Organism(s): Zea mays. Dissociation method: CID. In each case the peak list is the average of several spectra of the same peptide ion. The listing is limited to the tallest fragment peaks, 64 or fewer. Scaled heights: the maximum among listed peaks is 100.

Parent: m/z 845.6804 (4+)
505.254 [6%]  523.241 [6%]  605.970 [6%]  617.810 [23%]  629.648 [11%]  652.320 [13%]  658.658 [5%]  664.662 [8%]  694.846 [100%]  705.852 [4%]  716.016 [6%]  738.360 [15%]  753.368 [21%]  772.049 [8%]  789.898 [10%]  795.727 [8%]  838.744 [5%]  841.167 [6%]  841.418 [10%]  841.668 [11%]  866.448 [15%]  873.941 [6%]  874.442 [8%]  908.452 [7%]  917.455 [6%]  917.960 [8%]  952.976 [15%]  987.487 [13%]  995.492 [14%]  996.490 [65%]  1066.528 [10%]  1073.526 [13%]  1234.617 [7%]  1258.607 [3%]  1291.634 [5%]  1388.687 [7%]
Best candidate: YFKPGSVVTFHFPAPASASPGPAAEITFATEGK
Reliability: highly likely, 90%
Molecular formula: C159H231N37O45; Theoretical neutral mass: 3378.6925 Da; Share of listed intensity explained: 95%; Bonds covered: 14 of 32; Order not shown by the fragments: Y1-F12, P13-A14, P15-A16, P22-A23, A29-K33
Identified fragments: 505.25 -> y5, 652.32 -> y6, 753.37 -> y7, 866.45 -> y8, 995.49 -> y9, 1066.53 -> y10, 1234.62 -> y12, 617.81 -> y12++, 1291.63 -> y13, 1388.69 -> y14, 694.85 -> y14++, 738.36 -> y15++, 705.85 -> b12++, 789.90 -> b14++, 873.94 -> b16++, 917.46 -> b17++, 952.98 -> b18++, 996.49 -> b19++, 664.66 -> b19+++, 1073.53 -> b21++, 716.02 -> b21+++, 772.05 -> b23+++, 795.73 -> b24+++, 838.74 -> b25+++, 908.45 -> b17-H2O++, 987.49 -> b19-H2O++, 841.17 -> p-H2O++++, 841.42 -> p-NH3++++, 523.24 -> internal PGPAAE, 841.67 -> p-NH3++++ isotope, 874.44 -> b16++ isotope, 917.96 -> b17++ isotope